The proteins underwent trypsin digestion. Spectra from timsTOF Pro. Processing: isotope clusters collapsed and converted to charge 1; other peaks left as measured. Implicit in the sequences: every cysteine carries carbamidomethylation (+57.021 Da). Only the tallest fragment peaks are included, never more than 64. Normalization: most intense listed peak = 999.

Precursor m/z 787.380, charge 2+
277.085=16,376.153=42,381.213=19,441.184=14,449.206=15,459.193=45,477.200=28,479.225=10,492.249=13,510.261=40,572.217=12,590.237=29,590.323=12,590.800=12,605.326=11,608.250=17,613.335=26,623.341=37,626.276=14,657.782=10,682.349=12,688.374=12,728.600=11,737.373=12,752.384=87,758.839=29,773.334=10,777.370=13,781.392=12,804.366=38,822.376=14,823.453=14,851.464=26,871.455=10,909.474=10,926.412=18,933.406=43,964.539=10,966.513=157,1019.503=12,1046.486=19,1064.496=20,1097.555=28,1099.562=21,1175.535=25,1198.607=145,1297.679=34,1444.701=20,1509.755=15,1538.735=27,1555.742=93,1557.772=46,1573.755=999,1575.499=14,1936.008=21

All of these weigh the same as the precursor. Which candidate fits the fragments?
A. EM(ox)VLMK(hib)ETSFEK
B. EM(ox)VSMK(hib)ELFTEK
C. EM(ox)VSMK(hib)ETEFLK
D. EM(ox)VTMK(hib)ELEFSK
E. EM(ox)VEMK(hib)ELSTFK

Candidate D, EM(ox)VTMK(hib)ELEFSK.

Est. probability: 90%
What each peak is: y3 at 381.21, y4 at 510.26, y5 at 623.34, y6 at 752.38, y7 at 966.51, y8 at 1097.56, y9 at 1198.61, y10 at 1297.68, y11 at 1444.70, b2 at 277.09, b3 at 376.15, b4 at 477.20, b5 at 608.25, b6 at 822.38, b8 at 1064.50, y4-H2O at 492.25, y5-H2O at 605.33, y9-H2O^2+ at 590.80, b4-H2O at 459.19, b5-H2O at 590.24, b6-H2O at 804.37, b7-H2O at 933.41, b8-H2O at 1046.49, b9-H2O at 1175.54, a4 at 449.21, parent at 1573.76